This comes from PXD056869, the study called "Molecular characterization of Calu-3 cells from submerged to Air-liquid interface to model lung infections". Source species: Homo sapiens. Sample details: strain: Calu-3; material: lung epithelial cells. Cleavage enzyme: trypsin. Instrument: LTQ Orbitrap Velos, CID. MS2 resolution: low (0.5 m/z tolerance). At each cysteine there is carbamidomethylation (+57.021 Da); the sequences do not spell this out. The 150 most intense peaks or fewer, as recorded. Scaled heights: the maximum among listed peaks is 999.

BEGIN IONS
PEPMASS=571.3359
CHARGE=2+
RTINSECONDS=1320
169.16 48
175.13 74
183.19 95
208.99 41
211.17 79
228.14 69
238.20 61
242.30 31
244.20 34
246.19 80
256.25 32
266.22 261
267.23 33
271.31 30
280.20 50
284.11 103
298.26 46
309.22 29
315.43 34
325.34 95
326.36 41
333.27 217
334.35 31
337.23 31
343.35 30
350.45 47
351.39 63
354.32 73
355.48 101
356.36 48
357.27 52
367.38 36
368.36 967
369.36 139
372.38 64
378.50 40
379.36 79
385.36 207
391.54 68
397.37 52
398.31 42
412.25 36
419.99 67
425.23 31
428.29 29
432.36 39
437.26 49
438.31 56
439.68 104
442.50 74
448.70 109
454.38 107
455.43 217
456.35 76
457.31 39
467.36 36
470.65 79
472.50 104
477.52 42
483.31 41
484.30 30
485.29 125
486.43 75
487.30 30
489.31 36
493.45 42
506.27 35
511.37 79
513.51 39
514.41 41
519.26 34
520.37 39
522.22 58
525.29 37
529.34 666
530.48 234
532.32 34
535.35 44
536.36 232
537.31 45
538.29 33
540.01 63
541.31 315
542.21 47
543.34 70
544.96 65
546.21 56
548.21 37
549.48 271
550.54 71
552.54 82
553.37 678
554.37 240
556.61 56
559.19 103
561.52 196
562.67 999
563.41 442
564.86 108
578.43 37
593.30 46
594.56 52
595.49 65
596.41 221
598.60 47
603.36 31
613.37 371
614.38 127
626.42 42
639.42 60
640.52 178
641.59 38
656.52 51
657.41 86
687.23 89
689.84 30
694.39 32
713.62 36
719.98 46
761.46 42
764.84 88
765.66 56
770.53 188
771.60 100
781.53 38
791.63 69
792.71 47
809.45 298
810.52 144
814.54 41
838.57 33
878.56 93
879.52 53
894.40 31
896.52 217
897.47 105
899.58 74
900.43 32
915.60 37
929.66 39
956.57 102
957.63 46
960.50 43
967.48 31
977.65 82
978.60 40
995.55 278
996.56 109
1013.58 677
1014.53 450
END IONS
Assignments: precursor-H2O(2+) (562.67), y10 (1013.58), y5 (529.34), y10 isotope (1014.53), b6 (613.37), b8 (809.45), b10 (995.55), y5 isotope (530.48), b6-NH3 (596.41), y3 (333.27), b9 (896.52), y7 (770.53), b8 isotope (810.52), b6 isotope (614.38), b5 (485.29), b9 isotope (897.47), y9 (956.57), y7 isotope (771.60), b9-H2O (878.56), y6 (657.41), b10-H2O (977.65), y2 (246.19), y5-H2O (511.37), y8 (899.58), y6-H2O (639.42), b2-NH3 (169.16), y9 isotope (957.63), y4 (432.36), y8 isotope (900.43)
Top candidate: KGGEIQPVSVK
Confidence: secure, 99%
Calculated mass: 1140.6503 Da
Matched intensity: 38%
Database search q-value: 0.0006
Protein: 10 kDa heat shock protein, mitochondrial (HSPE1, P61604)
Protein positions: 56-66
Protein's organism: Homo sapiens
Observed mass: 1140.657 Da
Order not fixed by the main ion series: none